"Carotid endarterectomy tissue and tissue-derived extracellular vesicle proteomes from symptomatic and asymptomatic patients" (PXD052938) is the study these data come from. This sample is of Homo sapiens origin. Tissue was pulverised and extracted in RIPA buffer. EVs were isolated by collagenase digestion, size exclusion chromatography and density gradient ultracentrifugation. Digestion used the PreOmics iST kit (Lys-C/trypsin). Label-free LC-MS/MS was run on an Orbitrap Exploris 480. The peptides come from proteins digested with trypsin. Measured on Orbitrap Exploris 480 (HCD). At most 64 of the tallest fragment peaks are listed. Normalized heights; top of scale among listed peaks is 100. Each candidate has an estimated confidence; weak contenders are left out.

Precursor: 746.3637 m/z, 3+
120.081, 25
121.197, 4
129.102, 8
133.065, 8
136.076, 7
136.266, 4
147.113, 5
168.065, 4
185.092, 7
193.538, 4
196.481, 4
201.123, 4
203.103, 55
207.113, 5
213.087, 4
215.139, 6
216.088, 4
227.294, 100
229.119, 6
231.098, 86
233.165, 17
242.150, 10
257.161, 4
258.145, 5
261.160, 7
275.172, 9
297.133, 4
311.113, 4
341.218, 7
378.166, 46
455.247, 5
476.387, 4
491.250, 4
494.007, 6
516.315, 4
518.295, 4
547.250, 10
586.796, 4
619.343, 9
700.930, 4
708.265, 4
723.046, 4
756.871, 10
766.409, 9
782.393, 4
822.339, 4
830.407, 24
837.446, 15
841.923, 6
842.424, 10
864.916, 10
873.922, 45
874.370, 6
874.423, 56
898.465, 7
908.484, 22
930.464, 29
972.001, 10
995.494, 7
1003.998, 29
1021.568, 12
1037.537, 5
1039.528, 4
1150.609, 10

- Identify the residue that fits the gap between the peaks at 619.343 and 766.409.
  The two peaks differ by 147.066; this matches phenylalanine (F), residue mass 147.068.

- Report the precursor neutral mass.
  Taking the proton mass 1.00728 off the m/z and then multiplying by 3 gives 2236.069 Da.

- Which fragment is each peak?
  m/z 147.113: y1
m/z 275.172: y2
m/z 518.295: y4
m/z 619.343: y5
m/z 766.409: y6
m/z 837.446: y7
m/z 908.484: y8
m/z 1021.568: y9
m/z 1150.609: y10
m/z 756.871: y13 2+
m/z 830.407: y14 2+
m/z 873.922: y15 2+
m/z 930.464: y16 2+
m/z 1003.998: y17 2+
m/z 231.098: b2
m/z 378.166: b3
m/z 491.250: b4
m/z 129.102: y1-H2O
m/z 257.161: y2-H2O
m/z 258.145: y2-NH3
m/z 841.923: y15-CH4SO 2+
m/z 864.916: y15-H2O 2+
m/z 898.465: y16-CH4SO 2+
m/z 972.001: y17-CH4SO 2+
m/z 995.494: y17-NH3 2+
m/z 213.087: b2-H2O
m/z 203.103: a2
m/z 201.123: int LS
m/z 233.165: int FL-CO
m/z 261.160: int FL
m/z 120.081: imm F
m/z 842.424: y15-CH4SO 2+ iso1
m/z 874.423: y15 2+ iso1

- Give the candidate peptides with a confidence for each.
  1. TEFLSFM(ox)NTELAAFTKN(deam)QK (confident)

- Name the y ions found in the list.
  y1, y2, y4, y5, y6, y7, y8, y9, y10, y13, y14, y15, y16 and y17.

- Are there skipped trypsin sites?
  1, C-terminal to K16.

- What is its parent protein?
  Protein S100-A11 (S100A11, P31949), residues 37 to 55.

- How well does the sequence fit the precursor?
  The calculated m/z is 746.3647, so the error is -1.3 ppm.